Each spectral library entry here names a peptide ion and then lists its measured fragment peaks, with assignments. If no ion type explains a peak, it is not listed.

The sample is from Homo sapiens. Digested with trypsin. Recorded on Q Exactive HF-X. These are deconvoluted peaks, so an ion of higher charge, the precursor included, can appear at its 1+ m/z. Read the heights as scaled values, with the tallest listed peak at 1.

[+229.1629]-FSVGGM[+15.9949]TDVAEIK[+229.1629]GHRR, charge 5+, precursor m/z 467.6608
110.071,0.27 Imm-H;
120.081,0.10 Imm-F;
175.119,0.55 y1;
230.171,0.85 cleaved tag;
349.244,0.12 a1;
377.240,0.37 b1;
446.261,0.24 b2-H2O;
464.272,1.00 b2;
535.345,0.15 a3;
563.341,0.15 b3;
620.362,0.20 b4;
677.384,0.28 b5;
978.619,0.12 y6-NH3;
995.645,0.22 y6;
1107.661,0.10 y7-NH3;
1178.699,0.28 y8-NH3;
1195.725,0.42 y8;
1277.765,0.09 y9-NH3;
1294.794,0.95 y9;
1409.820,0.46 y10;
1492.855,0.12 y11-H2O;
1510.869,0.41 y11;
1650.928,0.10 y13-CH4SO;
1707.945,0.21 y14-CH4SO
Probability correct: 0.99

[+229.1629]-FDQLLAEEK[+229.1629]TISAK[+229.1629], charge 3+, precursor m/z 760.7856
102.055,0.08 Imm-E;
120.081,0.21 Imm-F;
230.171,1.00 cleaved tag;
349.245,0.06 a1;
376.277,0.23 y1;
377.239,0.09 b1;
447.314,0.08 y2;
492.267,0.30 b2;
534.347,0.17 y3;
620.326,0.15 b3;
647.431,0.06 y4;
733.411,0.15 b4;
748.480,0.09 y5;
846.496,0.11 b5;
917.531,0.06 b6;
1046.579,0.05 b7;
1105.738,0.10 y6;
1234.782,0.06 y7;
1434.863,0.08 y9;
1532.881,0.08 b9;
1547.947,0.08 y10;
1633.926,0.05 b10;
1789.090,0.06 y12
Probability correct: 0.99

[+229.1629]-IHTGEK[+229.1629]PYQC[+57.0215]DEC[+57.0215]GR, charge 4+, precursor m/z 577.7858
110.072,0.24 Imm-H;
133.043,0.07 Imm-C(cam);
175.119,0.13 y1;
230.171,1.00 cleaved tag;
233.129,0.19 int PY-CO;
240.661,0.16 b2²⁺;
261.124,0.09 int PY;
315.260,0.14 a1;
343.255,0.31 b1;
392.172,0.17 y3;
480.314,0.24 b2;
521.215,0.25 y4;
544.332,0.09 int GEK[+229.1629];
563.352,0.08 b3-H2O;
581.363,0.13 b3;
620.374,0.14 b4-H2O;
636.242,0.18 y5;
638.384,0.14 b4;
739.431,0.09 a5;
749.417,0.13 b5-H2O;
767.427,0.23 b5;
796.273,0.28 y6;
907.306,0.17 y7-NH3;
924.332,0.10 y7;
1087.396,0.08 y8;
1096.691,0.25 a6;
1106.675,0.35 b6-H2O;
1124.686,0.77 b6;
1184.449,0.10 y9;
1221.740,0.09 b7;
1356.808,0.16 a8;
1384.805,0.10 b8
Probability correct: 0.99